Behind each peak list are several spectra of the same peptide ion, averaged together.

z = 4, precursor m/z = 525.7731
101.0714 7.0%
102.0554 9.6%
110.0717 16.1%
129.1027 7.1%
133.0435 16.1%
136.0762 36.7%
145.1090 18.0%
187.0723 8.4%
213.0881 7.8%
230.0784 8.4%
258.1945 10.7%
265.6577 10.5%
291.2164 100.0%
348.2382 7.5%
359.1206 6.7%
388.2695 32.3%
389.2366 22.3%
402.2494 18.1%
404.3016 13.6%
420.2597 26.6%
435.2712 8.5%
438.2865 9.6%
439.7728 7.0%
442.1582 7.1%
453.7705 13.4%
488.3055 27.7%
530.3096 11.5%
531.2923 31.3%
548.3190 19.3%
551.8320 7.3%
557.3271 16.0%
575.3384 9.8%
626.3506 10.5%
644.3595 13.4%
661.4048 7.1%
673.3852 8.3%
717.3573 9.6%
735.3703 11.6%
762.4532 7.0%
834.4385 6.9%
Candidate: [iTRAQ4plex]-LMVSC[Carbamidomethyl]VFNGGETIQEK[iTRAQ4plex]
Probability: 99%
PTMs: an iTRAQ 4-plex tag on the N-terminus, carbamidomethylation on C5 and an iTRAQ 4-plex tag on K16; Formula: C85[13C]6H150N22[15N]2O28S2; Monoisotopic mass: 2099.0635 Da; Share of listed intensity explained: 65%; Protein's organism: Plasmodium falciparum
Peak labels:
101.07 Q immonium
102.06 E immonium
133.04 C(cam) immonium
145.11 cleaved tag
187.07 internal GE
258.19 b1
265.66 y3-H2O 2+
291.22 y1
389.24 b2
402.25 y2-H2O
420.26 y2
488.31 b3
530.31 y3-H2O
531.29 y3-NH3
548.32 y3
557.33 b4-H2O
575.34 b4
661.40 y4
717.36 b5-H2O
735.37 b5
762.45 y5
834.44 b6

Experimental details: Organism(s): Plasmodium falciparum. Fragmentation was carried out by HCD.